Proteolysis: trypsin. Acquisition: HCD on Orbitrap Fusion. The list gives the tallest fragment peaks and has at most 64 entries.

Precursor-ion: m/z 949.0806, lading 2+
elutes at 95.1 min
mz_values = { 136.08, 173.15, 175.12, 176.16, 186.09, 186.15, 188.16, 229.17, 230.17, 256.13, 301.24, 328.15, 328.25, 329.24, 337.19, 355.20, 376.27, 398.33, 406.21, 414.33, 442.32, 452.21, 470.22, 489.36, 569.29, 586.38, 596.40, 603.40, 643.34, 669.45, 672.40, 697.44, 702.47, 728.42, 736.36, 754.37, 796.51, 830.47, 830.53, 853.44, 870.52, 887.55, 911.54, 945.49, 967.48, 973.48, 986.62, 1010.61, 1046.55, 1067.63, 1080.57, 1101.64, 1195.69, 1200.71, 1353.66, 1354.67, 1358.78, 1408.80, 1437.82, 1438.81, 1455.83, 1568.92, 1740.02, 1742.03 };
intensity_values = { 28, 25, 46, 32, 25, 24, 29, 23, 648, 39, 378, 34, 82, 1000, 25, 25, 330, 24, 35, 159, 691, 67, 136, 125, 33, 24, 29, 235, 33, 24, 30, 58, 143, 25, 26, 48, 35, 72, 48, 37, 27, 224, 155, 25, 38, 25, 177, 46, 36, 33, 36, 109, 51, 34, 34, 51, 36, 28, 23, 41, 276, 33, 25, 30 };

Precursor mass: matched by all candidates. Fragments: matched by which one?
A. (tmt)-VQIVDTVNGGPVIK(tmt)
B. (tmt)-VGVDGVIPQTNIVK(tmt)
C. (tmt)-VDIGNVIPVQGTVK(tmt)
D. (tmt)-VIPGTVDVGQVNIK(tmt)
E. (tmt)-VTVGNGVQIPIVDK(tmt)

Result: D, (tmt)-VIPGTVDVGQVNIK(tmt). b and y ions matched in the spectrum: 6 for A, 5 for B, 4 for C, 23 for D and 4 for E.

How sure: 99%
Ions assigned:
| m/z | ion |
|---|---|
| 376.27 | y(1) |
| 489.36 | y(2) |
| 603.40 | y(3) |
| 702.47 | y(4) |
| 830.53 | y(5) |
| 887.55 | y(6) |
| 986.62 | y(7) |
| 1101.64 | y(8) |
| 1200.71 | y(9) |
| 1358.78 | y(11) |
| 1455.83 | y(12) |
| 728.42 | y(12) 2+ |
| 1568.92 | y(13) |
| 329.24 | b(1) |
| 442.32 | b(2) |
| 596.40 | b(4) |
| 697.44 | b(5) |
| 796.51 | b(6) |
| 911.54 | b(7) |
| 1010.61 | b(8) |
| 1067.63 | b(9) |
| 1195.69 | b(10) |
| 1408.80 | b(12) |
| 586.38 | y(3)-NH3 |
| 870.52 | y(6)-NH3 |
| 1437.82 | y(12)-H2O |
| 1438.81 | y(12)-NH3 |
| 301.24 | a(1) |
| 414.33 | a(2) |
| 669.45 | a(5) |
| 186.09 | int GQ |
| 256.13 | int PGT |
| 355.20 | int PGTV |
| 470.22 | int PGTVD |
| 569.29 | int PGTVDV |
| 230.17 | cleaved tag |